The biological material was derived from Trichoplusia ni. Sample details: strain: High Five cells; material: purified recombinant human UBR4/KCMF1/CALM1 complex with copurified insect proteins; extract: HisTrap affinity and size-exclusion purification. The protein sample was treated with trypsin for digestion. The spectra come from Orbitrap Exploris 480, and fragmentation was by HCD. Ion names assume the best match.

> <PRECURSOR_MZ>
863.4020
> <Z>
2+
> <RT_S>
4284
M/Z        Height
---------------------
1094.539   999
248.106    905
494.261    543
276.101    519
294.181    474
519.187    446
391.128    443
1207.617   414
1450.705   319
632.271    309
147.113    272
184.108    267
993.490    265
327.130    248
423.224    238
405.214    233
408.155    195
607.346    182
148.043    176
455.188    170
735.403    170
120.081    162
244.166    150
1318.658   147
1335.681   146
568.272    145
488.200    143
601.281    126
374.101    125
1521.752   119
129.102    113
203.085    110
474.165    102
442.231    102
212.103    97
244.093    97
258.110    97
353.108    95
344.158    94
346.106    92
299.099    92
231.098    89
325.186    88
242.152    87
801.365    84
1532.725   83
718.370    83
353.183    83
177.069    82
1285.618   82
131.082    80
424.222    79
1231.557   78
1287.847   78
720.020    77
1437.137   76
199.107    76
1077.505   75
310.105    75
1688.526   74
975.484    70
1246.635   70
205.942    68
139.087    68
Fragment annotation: [(147.11, "y1"), (294.18, "y2"), (423.22, "y3"), (494.26, "y4"), (607.35, "y5"), (735.40, "y6"), (993.49, "y8"), (1094.54, "y9"), (1207.62, "y10"), (1335.68, "y11"), (1450.71, "y12"), (1521.75, "y13"), (276.10, "b2"), (391.13, "b3"), (519.19, "b4"), (632.27, "b5"), (129.10, "y1-H2O"), (405.21, "y3-H2O"), (718.37, "y6-NH3"), (975.48, "y8-H2O"), (1077.51, "y9-NH3"), (1318.66, "y11-NH3"), (212.10, "b2-CH4SO"), (327.13, "b3-CH4SO"), (455.19, "b4-CH4SO"), (568.27, "b5-CH4SO"), (177.07, "a1"), (248.11, "a2"), (231.10, "internal-TE"), (242.15, "internal-QL"), (244.09, "internal-DQ"), (258.11, "internal-EQ"), (442.23, "internal-EQIA"), (488.20, "internal-TEEQ"), (120.08, "immonium F")]
Possible identities:
  (+57.02)-M(+15.99)ADQLTEEQIAEFK 90%
Modified residues: carbamidomethylation on the N-terminus and oxidation on M1 | Formula: C73H116N18O28S | Intensity explained: 75% | Protein's organism: Trichoplusia ni | Neutral mass: 1724.789 Da | Residues whose order the peaks leave open: none